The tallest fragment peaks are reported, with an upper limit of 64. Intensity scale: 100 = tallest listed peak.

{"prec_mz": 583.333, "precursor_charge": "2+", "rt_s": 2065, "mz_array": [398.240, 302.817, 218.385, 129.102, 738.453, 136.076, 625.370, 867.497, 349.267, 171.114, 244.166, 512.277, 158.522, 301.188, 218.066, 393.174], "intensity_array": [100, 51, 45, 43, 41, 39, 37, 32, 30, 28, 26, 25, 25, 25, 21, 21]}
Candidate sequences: {"VAQEIINPGPK": "secure, 99%"}
Modified residues: none; Formula: C52H88N14O16; Calculated monoisotopic mass: 1164.6503 Da; Matched intensity: 56%; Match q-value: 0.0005; Protein: Uncharacterized protein (AFUA_1G13670, E9R0F1); Protein positions: 67-77; Order not shown by the fragments: V1-A2, I6-N7, P10-K11
Peak identities: y1-H2O 129.102, b2 171.114, y2 244.166, y3 301.188, y4 398.240, y6 625.370, y7 738.453, y8 867.497

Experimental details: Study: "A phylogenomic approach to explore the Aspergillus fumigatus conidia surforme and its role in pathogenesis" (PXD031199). Recorded for this sample: material: conidial surface peptides (trypsin shaving); medium: potato dextrose agar. Cleavage enzyme: trypsin. The measurements were made on Q Exactive HF.